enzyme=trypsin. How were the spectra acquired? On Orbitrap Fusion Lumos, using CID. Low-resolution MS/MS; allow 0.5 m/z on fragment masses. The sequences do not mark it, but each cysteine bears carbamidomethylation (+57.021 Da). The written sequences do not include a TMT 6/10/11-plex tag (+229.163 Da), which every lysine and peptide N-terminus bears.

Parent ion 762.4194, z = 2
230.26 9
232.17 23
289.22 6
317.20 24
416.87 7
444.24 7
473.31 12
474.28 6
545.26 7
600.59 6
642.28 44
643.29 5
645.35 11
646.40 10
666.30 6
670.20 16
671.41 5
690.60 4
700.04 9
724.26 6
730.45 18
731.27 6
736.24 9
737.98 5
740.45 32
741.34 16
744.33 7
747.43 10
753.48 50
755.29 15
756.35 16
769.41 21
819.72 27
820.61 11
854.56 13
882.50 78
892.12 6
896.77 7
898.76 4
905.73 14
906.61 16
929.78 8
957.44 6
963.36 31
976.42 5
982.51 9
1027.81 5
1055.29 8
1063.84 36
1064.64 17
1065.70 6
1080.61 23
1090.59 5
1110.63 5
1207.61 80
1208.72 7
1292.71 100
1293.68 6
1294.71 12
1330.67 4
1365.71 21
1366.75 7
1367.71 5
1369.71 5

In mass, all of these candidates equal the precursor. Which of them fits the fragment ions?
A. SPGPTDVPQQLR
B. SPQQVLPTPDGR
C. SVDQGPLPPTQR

The peptide is SPQQVLPTPDGR (B). A count of matched b and y ions gives 4 for A, 15 for B and 2 for C.

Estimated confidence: 0.99
Peaks accounted for: 232.17 = y2+, 289.22 = a1+, 317.20 = b1+, 444.24 = y4+, 545.26 = y5+, 642.28 = y6+, 643.29 = y6+ M+1, 753.48 = parent-H2O++, 755.29 = y7+, 769.41 = b5+, 854.56 = y8+ or a6+, 882.50 = b6+, 982.51 = y9+, 1080.61 = b8+, 1110.63 = y10+, 1207.61 = y11+, 1208.72 = y11+ M+1, 1292.71 = b10+, 1293.68 = b10+ M+1